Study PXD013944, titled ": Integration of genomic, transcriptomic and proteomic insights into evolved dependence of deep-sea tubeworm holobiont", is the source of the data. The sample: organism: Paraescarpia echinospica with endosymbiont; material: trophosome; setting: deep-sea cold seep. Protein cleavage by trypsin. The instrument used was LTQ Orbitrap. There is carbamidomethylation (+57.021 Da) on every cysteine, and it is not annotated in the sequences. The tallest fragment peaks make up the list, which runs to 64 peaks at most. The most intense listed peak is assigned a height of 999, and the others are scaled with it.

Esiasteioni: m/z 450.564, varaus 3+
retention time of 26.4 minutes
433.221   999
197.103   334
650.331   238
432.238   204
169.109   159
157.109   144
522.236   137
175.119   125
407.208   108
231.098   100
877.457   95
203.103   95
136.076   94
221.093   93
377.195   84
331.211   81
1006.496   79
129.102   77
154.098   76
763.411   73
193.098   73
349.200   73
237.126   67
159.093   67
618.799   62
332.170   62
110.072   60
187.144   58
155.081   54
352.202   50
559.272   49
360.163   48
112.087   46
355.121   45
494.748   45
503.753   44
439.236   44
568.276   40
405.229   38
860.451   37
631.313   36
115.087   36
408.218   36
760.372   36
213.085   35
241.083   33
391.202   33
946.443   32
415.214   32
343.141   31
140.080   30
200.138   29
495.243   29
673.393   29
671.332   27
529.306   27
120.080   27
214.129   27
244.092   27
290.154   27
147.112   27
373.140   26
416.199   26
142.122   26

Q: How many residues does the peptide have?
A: It contains 11 residues.

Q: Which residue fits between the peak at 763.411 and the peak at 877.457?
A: A residue mass of 114.043, that of asparagine (N), matches the observed gap of 114.046.

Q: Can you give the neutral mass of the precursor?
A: From (m/z − 1.00728) × 3 we get 1348.670 Da.

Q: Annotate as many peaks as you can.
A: 112.09 = imm(R-NH3), 157.11 = y1-H2O, 175.12 = y1, 187.14 = a2, 407.21 = y3, 439.24 = y7++, 494.75 = y8-H2O++, 495.24 = y8-NH3++, 503.75 = y8++, 522.24 = y4, 559.27 = y9-H2O++, 568.28 = y9++, 618.80 = y10++, 650.33 = y5, 763.41 = y6, 877.46 = y7, 1006.50 = y8

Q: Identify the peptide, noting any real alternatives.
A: LTEENIKDTMR
P(correct): 99%

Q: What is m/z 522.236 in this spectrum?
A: Peak m/z 522.236 -> y4: the last 4 residues (DTMR), charge 1+.

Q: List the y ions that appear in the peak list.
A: y1, y3, y4, y5, y6, y7, y8, y9 and y10.